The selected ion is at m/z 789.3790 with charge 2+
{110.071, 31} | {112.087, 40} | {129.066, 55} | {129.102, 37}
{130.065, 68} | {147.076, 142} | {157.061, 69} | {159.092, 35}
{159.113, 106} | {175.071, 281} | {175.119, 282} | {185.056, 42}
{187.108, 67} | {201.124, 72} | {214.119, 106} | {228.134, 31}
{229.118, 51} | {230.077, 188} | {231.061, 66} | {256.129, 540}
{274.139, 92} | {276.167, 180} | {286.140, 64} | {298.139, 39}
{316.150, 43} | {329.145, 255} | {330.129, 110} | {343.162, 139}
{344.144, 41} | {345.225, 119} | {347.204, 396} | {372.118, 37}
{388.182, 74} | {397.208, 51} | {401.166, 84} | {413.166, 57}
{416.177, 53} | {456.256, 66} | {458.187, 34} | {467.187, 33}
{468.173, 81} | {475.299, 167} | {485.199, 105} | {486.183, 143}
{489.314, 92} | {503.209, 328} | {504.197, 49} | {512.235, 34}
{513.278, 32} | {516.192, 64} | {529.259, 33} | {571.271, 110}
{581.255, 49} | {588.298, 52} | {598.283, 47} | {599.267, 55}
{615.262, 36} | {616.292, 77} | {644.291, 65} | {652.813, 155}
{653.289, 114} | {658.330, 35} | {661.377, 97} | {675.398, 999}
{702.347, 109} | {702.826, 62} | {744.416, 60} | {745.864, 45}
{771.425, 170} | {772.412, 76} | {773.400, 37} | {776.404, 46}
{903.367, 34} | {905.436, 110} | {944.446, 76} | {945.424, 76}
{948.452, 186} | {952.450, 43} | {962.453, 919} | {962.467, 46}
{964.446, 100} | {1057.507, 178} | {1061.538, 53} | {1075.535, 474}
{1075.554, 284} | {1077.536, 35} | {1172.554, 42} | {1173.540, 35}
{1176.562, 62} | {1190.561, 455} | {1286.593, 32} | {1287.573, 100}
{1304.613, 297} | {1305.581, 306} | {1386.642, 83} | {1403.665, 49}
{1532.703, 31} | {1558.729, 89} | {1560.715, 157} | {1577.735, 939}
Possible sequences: not identified
Precursor neutral mass: 1576.743 Da

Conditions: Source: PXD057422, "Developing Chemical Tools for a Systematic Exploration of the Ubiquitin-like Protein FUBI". The analysed material came from Homo sapiens. Recorded for this sample: strain: HEK293T; material: cell lysate pulldown; extract: neutravidin affinity pulldown. Digestion protease: trypsin. The peptides were measured on Orbitrap Exploris 480. Fragments with a clear isotope pattern were recalculated as singly charged ions.